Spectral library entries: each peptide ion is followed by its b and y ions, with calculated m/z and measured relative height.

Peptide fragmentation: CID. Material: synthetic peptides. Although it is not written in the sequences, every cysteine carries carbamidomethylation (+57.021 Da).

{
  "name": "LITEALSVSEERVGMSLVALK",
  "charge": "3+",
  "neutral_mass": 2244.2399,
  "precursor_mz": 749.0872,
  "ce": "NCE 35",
  "ions": [[227.175, 20, "b2"], [328.223, 20, "b3"], [528.303, 40, "b5"], [537.329, 10, "y10^2"], [601.850, 40, "y11^2"], [641.387, 40, "b6"], [664.856, 70, "b12^2"], [666.371, 50, "y12^2"], [709.887, 190, "y13^2"], [714.391, 70, "b13^2"], [728.419, 70, "b7"], [742.901, 30, "b14^2"], [759.421, 100, "y14^2"], [761.459, 10, "y7"], [802.937, 280, "y15^2"], [818.480, 70, "y8"], [859.479, 230, "y16^2"], [894.998, 170, "y17^2"], [914.519, 10, "b9"], [917.549, 20, "y9"], [959.519, 100, "y18^2"], [993.532, 10, "b19^2"], [1010.043, 999, "y19^2"], [1066.585, 10, "y20^2"]]
}

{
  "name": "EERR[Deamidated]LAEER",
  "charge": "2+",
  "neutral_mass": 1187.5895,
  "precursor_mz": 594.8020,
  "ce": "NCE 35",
  "ions": [[175.119, 80, "y1"], [286.643, 40, "b4^2"], [304.162, 839, "y2"], [387.709, 230, "y6^2"], [433.204, 30, "y3"], [465.759, 999, "y7^2"], [504.241, 50, "y4"], [530.281, 280, "y8^2"], [572.279, 60, "b4"], [617.325, 150, "y5"], [685.363, 10, "b5"], [756.400, 50, "b6"], [774.410, 10, "y6"], [885.442, 559, "b7"], [1014.485, 120, "b8"]]
}

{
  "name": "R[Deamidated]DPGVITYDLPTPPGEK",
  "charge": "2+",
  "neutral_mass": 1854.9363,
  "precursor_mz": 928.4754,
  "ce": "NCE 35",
  "ions": [[430.230, 20, "y4"], [509.746, 150, "b9^2"], [526.262, 40, "b5"], [527.282, 180, "y5"], [639.346, 50, "b6"], [725.383, 180, "y7"], [740.394, 20, "b7"], [792.419, 999, "y15^2"], [838.467, 100, "y8"], [849.933, 100, "y16^2"], [903.457, 30, "b8"], [953.494, 120, "y9"], [1018.484, 20, "b9"], [1116.557, 120, "y10"], [1131.568, 40, "b10"], [1217.605, 270, "y11"], [1329.668, 40, "b12"], [1330.689, 400, "y12"], [1429.757, 10, "y13"], [1583.832, 50, "y15"]]
}

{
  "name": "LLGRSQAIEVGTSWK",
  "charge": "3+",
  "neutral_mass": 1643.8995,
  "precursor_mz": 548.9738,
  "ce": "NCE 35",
  "ions": [[220.653, 20, "b4^2"], [227.175, 90, "b2"], [284.197, 10, "b3"], [328.198, 80, "b6^2"], [333.192, 90, "y2"], [339.184, 100, "y6^2"], [363.716, 200, "b7^2"], [420.224, 569, "y3"], [440.298, 80, "b4"], [460.248, 460, "y8^2"], [484.780, 719, "b9^2"], [495.766, 80, "y9^2"], [521.272, 559, "y4"], [527.330, 340, "b5"], [534.314, 999, "b10^2"], [559.796, 90, "y10^2"], [562.825, 130, "b11^2"], [578.293, 659, "y5"], [603.312, 10, "y11^2"], [613.349, 80, "b12^2"], [655.389, 50, "b6"], [656.865, 40, "b13^2"], [677.362, 549, "y6"], [681.362, 60, "y12^2"], [709.873, 849, "y13^2"], [726.426, 360, "b7"], [749.904, 210, "b14^2"], [766.415, 180, "y14^2"], [806.404, 539, "y7"], [839.510, 130, "b8"], [919.488, 130, "y8"], [968.552, 110, "b9"], [990.525, 40, "y9"]]
}

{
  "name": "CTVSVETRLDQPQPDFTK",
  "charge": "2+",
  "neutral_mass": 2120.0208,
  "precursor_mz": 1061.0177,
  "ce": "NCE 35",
  "ions": [[395.229, 110, "y3"], [510.256, 10, "y4"], [581.282, 10, "b10^2"], [607.309, 400, "y5"], [723.373, 30, "y12^2"], [832.420, 320, "y7"], [837.428, 30, "y14^2"], [880.944, 50, "y15^2"], [930.479, 40, "y16^2"], [933.446, 100, "b8"], [937.441, 20, "b16^2"], [960.479, 110, "y8"], [987.965, 40, "b17^2"], [1046.530, 70, "b9"], [1075.505, 40, "y9"], [1161.557, 999, "b10"], [1188.589, 60, "y10"], [1289.615, 629, "b11"], [1344.691, 50, "y11"], [1386.668, 30, "b12"], [1445.738, 130, "y12"], [1514.727, 589, "b13"], [1574.781, 60, "y13"], [1673.849, 10, "y14"], [1726.807, 190, "b15"], [1760.881, 40, "y15"], [1859.950, 10, "y16"], [1873.875, 40, "b16"], [1974.923, 20, "b17"]]
}

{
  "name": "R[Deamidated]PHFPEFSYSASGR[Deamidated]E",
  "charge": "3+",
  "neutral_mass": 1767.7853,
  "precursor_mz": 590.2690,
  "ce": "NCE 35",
  "ions": [[196.606, 10, "b3^2"], [260.622, 10, "y5^2"], [270.140, 20, "b4^2"], [318.666, 10, "b5^2"], [362.167, 70, "y3"], [383.188, 50, "b6^2"], [385.669, 10, "y7^2"], [392.204, 10, "b3"], [429.185, 20, "y8^2"], [449.199, 100, "y4"], [456.722, 90, "b7^2"], [500.238, 140, "b8^2"], [502.720, 90, "y9^2"], [520.236, 40, "y5"], [539.273, 30, "b4"], [567.241, 90, "y10^2"], [581.769, 589, "b9^2"], [607.268, 110, "y6"], [625.285, 220, "b10^2"], [660.804, 200, "b11^2"], [704.320, 360, "b12^2"], [732.831, 260, "b13^2"], [757.831, 20, "y13^2"], [765.368, 30, "b6"], [770.332, 40, "y7"], [811.373, 999, "b14^2"], [857.364, 20, "y8"], [912.436, 20, "b7"], [999.468, 30, "b8"], [1004.432, 20, "y9"]]
}

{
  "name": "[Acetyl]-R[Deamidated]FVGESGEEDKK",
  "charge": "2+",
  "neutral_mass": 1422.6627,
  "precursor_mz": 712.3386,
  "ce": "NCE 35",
  "ions": [[275.208, 130, "y2"], [347.171, 130, "b2"], [390.235, 40, "y3"], [446.240, 70, "b3"], [489.722, 30, "y9^2"], [503.261, 20, "b4"], [517.725, 10, "b9^2"], [519.277, 60, "y4"], [539.257, 80, "y10^2"], [612.791, 999, "y11^2"], [632.304, 30, "b5"], [639.286, 20, "b11^2"], [648.320, 30, "y5"], [705.341, 80, "y6"], [719.336, 10, "b6"], [792.373, 190, "y7"], [905.400, 20, "b8"], [921.416, 60, "y8"], [978.437, 450, "y9"], [1034.443, 10, "b9"], [1077.506, 180, "y10"], [1149.469, 30, "b10"], [1224.574, 280, "y11"], [1277.564, 20, "b11"]]
}

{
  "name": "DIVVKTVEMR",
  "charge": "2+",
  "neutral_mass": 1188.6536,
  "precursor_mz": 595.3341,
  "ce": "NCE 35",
  "ions": [[175.119, 10, "y1"], [229.118, 360, "b2"], [306.159, 699, "y2"], [328.187, 519, "b3"], [328.703, 60, "b6^2"], [382.210, 120, "y6^2"], [427.255, 170, "b4"], [431.744, 160, "y7^2"], [435.202, 90, "y3"], [481.279, 519, "y8^2"], [534.270, 180, "y4"], [537.821, 360, "y9^2"], [555.350, 20, "b5"], [635.318, 999, "y5"], [656.398, 150, "b6"], [755.466, 20, "b7"], [763.413, 879, "y6"], [862.482, 599, "y7"], [884.509, 350, "b8"], [961.550, 200, "y8"], [1015.549, 30, "b9"]]
}

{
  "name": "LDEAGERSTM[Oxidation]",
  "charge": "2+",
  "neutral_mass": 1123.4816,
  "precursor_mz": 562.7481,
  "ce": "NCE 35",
  "ions": [[166.053, 70, "y1"], [229.118, 360, "b2"], [267.101, 130, "y2"], [354.133, 70, "y3"], [358.161, 180, "b3"], [384.171, 20, "y7^2"], [429.198, 300, "b4"], [448.693, 190, "y8^2"], [480.225, 30, "b9^2"], [486.219, 60, "b5"], [506.206, 110, "y9^2"], [510.234, 280, "y4"], [615.262, 110, "b6"], [639.277, 150, "y5"], [696.298, 999, "y6"], [767.335, 509, "y7"], [771.363, 160, "b7"], [858.395, 160, "b8"], [896.378, 310, "y8"], [959.443, 480, "b9"], [1011.405, 90, "y9"]]
}

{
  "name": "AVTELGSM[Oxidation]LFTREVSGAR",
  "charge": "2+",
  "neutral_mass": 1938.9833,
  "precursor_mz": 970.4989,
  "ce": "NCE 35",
  "ions": [[303.178, 40, "y3"], [390.210, 170, "y4"], [401.203, 20, "b4"], [489.278, 539, "y5"], [514.287, 110, "b5"], [568.315, 50, "y10^2"], [571.309, 80, "b6"], [618.321, 170, "y6"], [641.832, 60, "y11^2"], [658.341, 90, "b7"], [685.348, 20, "y12^2"], [713.859, 20, "y13^2"], [726.364, 100, "b13^2"], [770.401, 999, "y14^2"], [774.422, 80, "y7"], [775.898, 40, "b14^2"], [805.376, 130, "b8"], [834.922, 100, "y15^2"], [875.469, 30, "y8"], [883.443, 220, "b17^2"], [885.446, 50, "y16^2"], [918.460, 160, "b9"], [934.980, 170, "y17^2"], [1022.538, 140, "y9"], [1065.529, 80, "b10"], [1135.622, 60, "y10"], [1166.576, 60, "b11"], [1282.657, 30, "y11"], [1322.677, 130, "b12"], [1451.720, 410, "b13"], [1550.788, 110, "b14"], [1637.820, 150, "b15"], [1694.842, 90, "b16"], [1765.879, 170, "b17"]]
}

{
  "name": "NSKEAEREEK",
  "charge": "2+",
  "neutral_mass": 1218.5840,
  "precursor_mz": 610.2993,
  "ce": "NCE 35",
  "ions": [[202.082, 40, "b2"], [265.632, 10, "b5^2"], [276.155, 240, "y2"], [330.177, 130, "b3"], [381.193, 60, "y6^2"], [405.198, 180, "y3"], [408.204, 140, "b7^2"], [445.714, 290, "y7^2"], [459.220, 400, "b4"], [472.725, 220, "b8^2"], [509.762, 989, "y8^2"], [530.257, 290, "b5"], [537.247, 999, "b9^2"], [553.278, 769, "y9^2"], [561.299, 679, "y4"], [659.299, 300, "b6"], [690.342, 240, "y5"], [761.379, 819, "y6"], [815.401, 230, "b7"], [890.421, 969, "y7"], [944.443, 879, "b8"], [1018.516, 130, "y8"], [1073.486, 519, "b9"], [1105.548, 20, "y9"]]
}